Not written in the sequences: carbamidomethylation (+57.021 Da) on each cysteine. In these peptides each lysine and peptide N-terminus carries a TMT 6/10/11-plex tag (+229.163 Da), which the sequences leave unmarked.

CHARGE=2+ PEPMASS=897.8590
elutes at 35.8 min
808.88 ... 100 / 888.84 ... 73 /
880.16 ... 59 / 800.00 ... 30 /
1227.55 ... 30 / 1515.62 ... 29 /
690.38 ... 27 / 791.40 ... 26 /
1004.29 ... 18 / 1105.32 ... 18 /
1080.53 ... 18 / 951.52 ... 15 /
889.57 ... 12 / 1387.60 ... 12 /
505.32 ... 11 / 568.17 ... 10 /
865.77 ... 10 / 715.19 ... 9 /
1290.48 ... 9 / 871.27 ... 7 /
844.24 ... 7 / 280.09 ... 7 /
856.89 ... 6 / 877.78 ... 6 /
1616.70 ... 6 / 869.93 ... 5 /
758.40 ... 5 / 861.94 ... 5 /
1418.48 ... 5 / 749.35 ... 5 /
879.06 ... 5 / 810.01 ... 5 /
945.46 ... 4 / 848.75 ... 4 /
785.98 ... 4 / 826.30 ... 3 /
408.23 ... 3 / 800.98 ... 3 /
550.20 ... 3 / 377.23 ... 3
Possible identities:
* FQGQTCEM[+15.9949]CQTC [0.99]
Modifications: oxidation on M8; Elemental formula: C67[13C]4H112N19[15N]O26S4; Calculated mass: 1793.7044 Da; Matched intensity: 55%; Bond coverage: 10 of 11; Source protein: Integrin beta-1 (ITGB1, P05556); Taxon: Homo sapiens; Neutral mass: 1793.703 Da
Peak identities: 888.84 [prec-H2O++], 1227.55 [b8], 1515.62 [b10], 690.38 [b4], 791.40 [b5], 1004.29 [y7], 1105.32 [y8], 1080.53 [b7], 951.52 [b6], 1387.60 [b9], 505.32 [b2], 568.17 [y4], 715.19 [y5], 1290.48 [y10], 844.24 [y6], 280.09 [y2], 1616.70 [b11], 1418.48 [y11], 826.30 [y6-H2O], 408.23 [y3], 550.20 [y4-H2O], 377.23 [b1]

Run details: The sample under study is from Homo sapiens. Conditions of this sample: fraction: 17. Protease: trypsin. Fragmentation was carried out by CID, with Orbitrap Fusion Lumos as the instrument. The fragment scans are low resolution (about ±0.5 m/z).